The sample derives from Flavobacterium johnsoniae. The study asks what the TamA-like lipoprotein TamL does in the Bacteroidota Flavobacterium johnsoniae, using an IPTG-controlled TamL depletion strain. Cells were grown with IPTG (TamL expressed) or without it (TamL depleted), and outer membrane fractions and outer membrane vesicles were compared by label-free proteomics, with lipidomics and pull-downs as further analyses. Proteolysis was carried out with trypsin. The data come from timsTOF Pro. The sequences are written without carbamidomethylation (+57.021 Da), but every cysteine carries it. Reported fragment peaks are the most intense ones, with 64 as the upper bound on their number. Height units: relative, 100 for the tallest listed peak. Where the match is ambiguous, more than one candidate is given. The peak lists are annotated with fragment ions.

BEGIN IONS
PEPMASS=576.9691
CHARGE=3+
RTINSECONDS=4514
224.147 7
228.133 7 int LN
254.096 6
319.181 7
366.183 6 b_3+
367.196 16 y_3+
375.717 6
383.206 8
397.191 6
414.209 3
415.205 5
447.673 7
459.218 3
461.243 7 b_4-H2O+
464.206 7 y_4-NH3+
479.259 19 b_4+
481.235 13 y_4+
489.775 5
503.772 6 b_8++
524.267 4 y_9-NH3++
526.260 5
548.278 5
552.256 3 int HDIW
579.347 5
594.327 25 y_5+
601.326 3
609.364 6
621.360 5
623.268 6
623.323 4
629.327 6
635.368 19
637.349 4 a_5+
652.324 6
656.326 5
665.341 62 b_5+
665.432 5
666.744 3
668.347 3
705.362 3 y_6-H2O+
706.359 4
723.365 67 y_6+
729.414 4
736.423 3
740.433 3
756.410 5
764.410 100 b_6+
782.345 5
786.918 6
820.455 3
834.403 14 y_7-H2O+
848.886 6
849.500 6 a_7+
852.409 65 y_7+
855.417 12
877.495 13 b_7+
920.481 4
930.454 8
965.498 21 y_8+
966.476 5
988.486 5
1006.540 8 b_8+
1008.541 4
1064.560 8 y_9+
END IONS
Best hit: LHDIWVLEELNGYK
Assignment confidence: confident
Mods: none; Chemical formula: C81H121N19O23; Theoretical neutral mass: 1727.8883 Da; Intensity explained: 68%; Bonds covered: 9 of 13; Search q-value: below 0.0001; Protein match: Heat shock protein HslJ (SAMN05444388_102151, A0A1M5IKW5); Taxon: Flavobacterium johnsoniae; Precursor neutral mass: 1727.885 Da; Residues the ladder does not order: L1-D3, G12-K14